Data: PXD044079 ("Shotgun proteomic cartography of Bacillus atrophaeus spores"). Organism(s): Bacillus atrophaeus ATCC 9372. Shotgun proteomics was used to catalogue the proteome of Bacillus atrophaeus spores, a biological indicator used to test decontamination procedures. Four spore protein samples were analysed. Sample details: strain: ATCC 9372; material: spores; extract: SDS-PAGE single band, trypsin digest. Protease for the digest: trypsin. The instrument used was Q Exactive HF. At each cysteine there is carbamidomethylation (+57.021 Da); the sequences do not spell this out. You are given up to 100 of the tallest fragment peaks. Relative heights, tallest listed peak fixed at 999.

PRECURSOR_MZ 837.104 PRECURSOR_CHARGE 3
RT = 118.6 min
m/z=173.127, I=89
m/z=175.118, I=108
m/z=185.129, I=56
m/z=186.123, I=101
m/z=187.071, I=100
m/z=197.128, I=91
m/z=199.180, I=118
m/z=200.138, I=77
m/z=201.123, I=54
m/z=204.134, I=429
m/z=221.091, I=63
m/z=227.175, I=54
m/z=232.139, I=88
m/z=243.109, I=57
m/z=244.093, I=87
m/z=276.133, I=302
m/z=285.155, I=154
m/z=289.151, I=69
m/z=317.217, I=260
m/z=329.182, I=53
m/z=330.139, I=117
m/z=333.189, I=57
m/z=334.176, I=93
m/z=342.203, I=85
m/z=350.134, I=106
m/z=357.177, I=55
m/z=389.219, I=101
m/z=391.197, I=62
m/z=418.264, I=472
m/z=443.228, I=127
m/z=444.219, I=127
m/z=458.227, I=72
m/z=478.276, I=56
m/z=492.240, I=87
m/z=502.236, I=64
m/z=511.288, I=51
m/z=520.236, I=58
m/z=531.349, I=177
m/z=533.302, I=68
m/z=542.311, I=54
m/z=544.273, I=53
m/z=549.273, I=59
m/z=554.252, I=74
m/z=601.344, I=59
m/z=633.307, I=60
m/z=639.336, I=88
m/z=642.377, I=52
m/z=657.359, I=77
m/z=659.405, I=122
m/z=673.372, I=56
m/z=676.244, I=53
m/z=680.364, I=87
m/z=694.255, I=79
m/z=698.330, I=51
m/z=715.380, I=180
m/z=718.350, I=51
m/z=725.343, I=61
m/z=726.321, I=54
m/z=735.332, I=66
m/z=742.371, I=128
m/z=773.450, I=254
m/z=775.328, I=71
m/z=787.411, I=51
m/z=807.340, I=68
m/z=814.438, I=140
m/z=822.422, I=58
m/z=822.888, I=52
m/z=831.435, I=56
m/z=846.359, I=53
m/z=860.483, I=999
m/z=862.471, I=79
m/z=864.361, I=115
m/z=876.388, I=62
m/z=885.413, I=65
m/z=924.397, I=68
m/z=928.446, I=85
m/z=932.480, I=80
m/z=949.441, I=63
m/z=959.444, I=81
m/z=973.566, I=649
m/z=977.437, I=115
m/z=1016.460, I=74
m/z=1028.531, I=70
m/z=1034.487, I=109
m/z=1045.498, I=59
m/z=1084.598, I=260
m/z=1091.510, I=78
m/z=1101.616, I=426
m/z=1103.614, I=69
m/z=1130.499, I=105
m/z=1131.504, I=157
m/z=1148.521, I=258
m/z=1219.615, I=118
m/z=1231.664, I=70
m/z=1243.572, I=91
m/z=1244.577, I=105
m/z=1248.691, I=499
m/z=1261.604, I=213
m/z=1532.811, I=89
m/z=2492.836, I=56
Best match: GIYGEGSEALGNIFQISNQITLGK
Confidence: firm, 99%
Runners-up: none
Mods: none | Chemical formula: C111H177N29O37 | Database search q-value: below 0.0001 | Source protein: Protein-arginine kinase (mcsB, A0ABM5M3K4) | Location: 208-231 | Observed mass: 2508.290 Da | Order not shown by the fragments: G1-Y3, G6-N12, G23-K24
What each peak is: 860.483 (y8); 973.566 (y9); 1248.691 (y11); 418.264 (y4); 204.134 (y2); 1101.616 (y10); 276.133 (int. FQ); 317.217 (y3); 1084.598 (y10-NH3); 1148.521 (b12); 773.450 (y7); 1261.604 (b13); 531.349 (y5); 285.155 (int. LGN); 659.405 (y6); 330.139 (int. SNQ); 350.134 (int. YGE); 1130.499 (b12-H2O); 1244.577 (b13-NH3); 389.219 (int. IFQ); 186.123 (y2-H2O); 187.071 (int. GE); 334.176 (b3); 492.240 (a5); 244.093 (int. GEG); 959.444 (b10-H2O); 1016.460 (b11-H2O); 775.328 (b8-H2O); 1231.664 (y11-NH3); 221.091 (int. YG); 391.197 (b4); 520.236 (b5); 243.109 (int. NQ); 478.276 (y9-H2O(2+)); 185.129 (int. AL); 201.123 (y4-NH3(2+)); 542.311 (y10-H2O(2+)); 846.359 (b9-H2O); 329.182 (int. QIS); 642.377 (y6-NH3)